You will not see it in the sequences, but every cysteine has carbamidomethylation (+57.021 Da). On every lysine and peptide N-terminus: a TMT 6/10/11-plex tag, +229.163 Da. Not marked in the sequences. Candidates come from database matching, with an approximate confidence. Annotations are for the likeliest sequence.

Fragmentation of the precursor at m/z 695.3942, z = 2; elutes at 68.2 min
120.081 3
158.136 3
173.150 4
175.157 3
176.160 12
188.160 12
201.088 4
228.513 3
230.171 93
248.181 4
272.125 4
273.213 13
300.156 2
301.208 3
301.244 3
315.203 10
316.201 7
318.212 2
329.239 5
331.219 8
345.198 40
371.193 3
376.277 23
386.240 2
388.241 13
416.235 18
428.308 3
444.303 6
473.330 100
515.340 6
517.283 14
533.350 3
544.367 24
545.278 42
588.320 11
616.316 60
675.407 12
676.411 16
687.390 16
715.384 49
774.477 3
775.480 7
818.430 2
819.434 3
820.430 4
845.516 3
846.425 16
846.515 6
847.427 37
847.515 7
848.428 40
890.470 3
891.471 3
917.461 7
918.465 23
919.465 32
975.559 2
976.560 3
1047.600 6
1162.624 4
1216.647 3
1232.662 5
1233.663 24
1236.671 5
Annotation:
376.28,y1
473.33,y2
544.37,y3
675.41,y4
774.48,y5
845.52,y6
345.20,b1
416.24,b2
545.28,b3
616.32,b4
715.38,b5
846.43,b6
917.46,b7
388.24,a2
517.28,a3
588.32,a4
687.39,a5
818.43,a6
201.09,internal AE
272.13,internal AEA
300.16,internal EAV
371.19,internal AEAV
230.17,whole tag
Top candidate: DAEAVMAPK, very high
Molecular formula: C55[13C]8H106N12[15N]2O18S
Calculated monoisotopic mass: 1388.7739 Da
Error: -0.1 ppm
Bonds covered: 8 of 8
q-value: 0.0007
Species: Saccharomyces cerevisiae
Peptide ends: one end was not made by the enzyme
Order taken from the database: none

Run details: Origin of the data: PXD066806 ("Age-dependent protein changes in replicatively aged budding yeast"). Source species: Saccharomyces cerevisiae. The study asks which nuclear proteins change in abundance in the earliest stages of replicative aging in budding yeast. Nuclei from young daughter cells (about 0-2 generations) and moderately aged mother cells (about 6-7 generations) from mini-chemostat aging devices were compared by TMT proteomics, with 5 biological replicates per group multiplexed together. Recorded for this sample: strain: BY4743 (diploid); material: isolated nuclei. Proteolysis was carried out with trypsin. The measurements were made on Q Exactive.